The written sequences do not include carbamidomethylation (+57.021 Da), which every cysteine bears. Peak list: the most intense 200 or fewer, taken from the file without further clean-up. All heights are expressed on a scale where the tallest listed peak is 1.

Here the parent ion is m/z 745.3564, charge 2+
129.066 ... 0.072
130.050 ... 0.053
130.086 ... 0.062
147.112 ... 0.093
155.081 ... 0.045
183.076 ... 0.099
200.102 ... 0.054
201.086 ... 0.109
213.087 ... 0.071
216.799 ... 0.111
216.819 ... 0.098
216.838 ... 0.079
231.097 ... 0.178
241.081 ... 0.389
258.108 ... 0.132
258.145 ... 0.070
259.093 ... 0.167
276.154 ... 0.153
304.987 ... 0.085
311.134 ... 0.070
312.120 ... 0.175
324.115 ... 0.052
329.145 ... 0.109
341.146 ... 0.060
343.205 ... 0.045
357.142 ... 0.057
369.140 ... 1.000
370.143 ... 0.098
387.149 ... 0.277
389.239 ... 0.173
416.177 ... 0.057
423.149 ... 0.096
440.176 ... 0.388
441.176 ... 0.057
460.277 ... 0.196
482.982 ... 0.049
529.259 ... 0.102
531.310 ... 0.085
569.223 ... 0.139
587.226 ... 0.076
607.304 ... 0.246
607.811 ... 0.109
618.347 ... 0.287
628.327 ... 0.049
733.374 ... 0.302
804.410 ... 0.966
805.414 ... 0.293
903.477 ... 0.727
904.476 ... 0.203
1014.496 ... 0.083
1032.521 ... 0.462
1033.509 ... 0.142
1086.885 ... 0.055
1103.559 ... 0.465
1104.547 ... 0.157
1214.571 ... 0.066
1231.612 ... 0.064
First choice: EEQAEVADSAALEK
ID confidence: 99%
Mods: none
Elemental formula: C61H100N16O27
Intensity explained: 82%
Backbone bonds with an ion: 12 of 13
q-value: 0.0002
Annotated peaks: 130.086 is y1-NH3 | 147.112 is y1 | 183.076 is AE-H2O internal | 200.102 is QA internal | 201.086 is AE internal | 231.097 is a2 | 241.081 is b2-H2O | 258.108 is EQ internal | 258.145 is y2-H2O | 259.093 is b2 | 276.154 is y2 | 311.134 is EQA-H2O internal | 329.145 is EQA internal | 369.140 is b3-H2O | 370.143 is b3-H2O+i | 387.149 is b3 | 389.239 is y3 | 440.176 is b4-H2O | 441.176 is b4-H2O+i | 460.277 is y4 | 531.310 is y5 | 569.223 is b5-H2O | 587.226 is b5 | 607.304 is y12-H2O(2+) | 618.347 is y6 | 733.374 is y7 | 804.410 is y8 | 805.414 is y8+i | 903.477 is y9 | 904.476 is y9+i | 1014.496 is y10-H2O | 1032.521 is y10 | 1103.559 is y11 | 1214.571 is b12 | 1231.612 is y12

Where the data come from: The proteins had been digested by trypsin. Fragmentation was carried out by HCD, with Q Exactive HF-X as the instrument.